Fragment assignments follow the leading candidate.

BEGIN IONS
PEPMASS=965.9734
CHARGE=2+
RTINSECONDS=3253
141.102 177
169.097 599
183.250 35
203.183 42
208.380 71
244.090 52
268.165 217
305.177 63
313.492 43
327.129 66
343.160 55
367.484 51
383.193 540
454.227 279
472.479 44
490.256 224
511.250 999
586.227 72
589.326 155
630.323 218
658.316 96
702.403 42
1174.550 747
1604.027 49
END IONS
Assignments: a2 141.102 | b2 169.097 | int(DAG) 244.090 | b3 268.165 | y3 305.177 | int(PND) 327.129 | int(VDAG) 343.160 | b4 383.193 | b5 454.227 | y5 490.256 | b6 511.250 | int(PNDMQ) 586.227 | y6 589.326 | a7 630.323 | b7 658.316 | y11 1174.550
Hits:
- [Delta:H(2)C(2)]-AAVDAGFVPNDMQVGQTGK | 90%
Mass error: +3.5 ppm | Bond coverage: 10 of 18 | Protein match: Electron transfer flavoprotein subunit alpha, mitochondrial (ETFA, P13804) | Species: Homo sapiens | Observed mass: 1929.932 Da | Residues the ladder does not order: A1-A2, P9-Q13, G15-Q16, T17-K19

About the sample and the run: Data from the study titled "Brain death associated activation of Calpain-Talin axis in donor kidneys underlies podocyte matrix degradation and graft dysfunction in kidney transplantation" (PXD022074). The sample material stems from Homo sapiens. Experimental condition: run type: fraction series; material: kidney cortex biopsy, pooled; fraction: gel slice 17. Digestion protease: trypsin. Source instrument: Q Exactive HF.